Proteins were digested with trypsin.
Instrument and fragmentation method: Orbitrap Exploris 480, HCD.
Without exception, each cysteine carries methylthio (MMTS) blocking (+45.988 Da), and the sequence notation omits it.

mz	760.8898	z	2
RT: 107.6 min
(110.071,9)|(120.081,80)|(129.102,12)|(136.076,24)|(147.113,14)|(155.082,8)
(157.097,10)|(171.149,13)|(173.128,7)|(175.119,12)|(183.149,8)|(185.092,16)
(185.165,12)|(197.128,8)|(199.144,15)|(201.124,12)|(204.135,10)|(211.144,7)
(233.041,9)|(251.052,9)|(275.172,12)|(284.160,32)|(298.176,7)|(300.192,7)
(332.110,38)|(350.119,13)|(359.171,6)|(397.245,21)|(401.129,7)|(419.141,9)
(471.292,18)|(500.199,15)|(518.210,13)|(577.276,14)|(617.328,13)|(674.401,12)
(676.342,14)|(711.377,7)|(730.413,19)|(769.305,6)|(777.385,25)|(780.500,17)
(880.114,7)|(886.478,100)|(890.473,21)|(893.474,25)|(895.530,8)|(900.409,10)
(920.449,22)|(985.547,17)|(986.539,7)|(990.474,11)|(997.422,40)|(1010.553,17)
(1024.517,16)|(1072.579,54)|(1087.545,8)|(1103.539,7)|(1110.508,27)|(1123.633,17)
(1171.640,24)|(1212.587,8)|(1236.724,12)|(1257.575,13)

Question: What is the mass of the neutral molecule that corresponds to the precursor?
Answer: The m/z less the proton mass (1.00728), all multiplied by 2, is 1519.765 Da.

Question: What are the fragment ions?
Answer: 175.119 (y1 +R), 674.401 (y5), 886.478 (y7 +PD), 985.547 (y8 +V), 1072.579 (y9 +S), 1171.640 (y10 +V), 251.052 (b2 +CT), 350.119 (b3 +V), 233.041 (b2-H2O), 332.110 (b3-H2O), 518.210 (b5-H2O), 284.160 (internal SVP), 300.192 (internal TVV)

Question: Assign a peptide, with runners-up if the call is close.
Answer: CTVVSVPDSLLWR
Chance of being right: 0.99

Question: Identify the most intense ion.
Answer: Peak at m/z 886.478, assigned y7: the last 7 residues (PDSLLWR), charge 1+.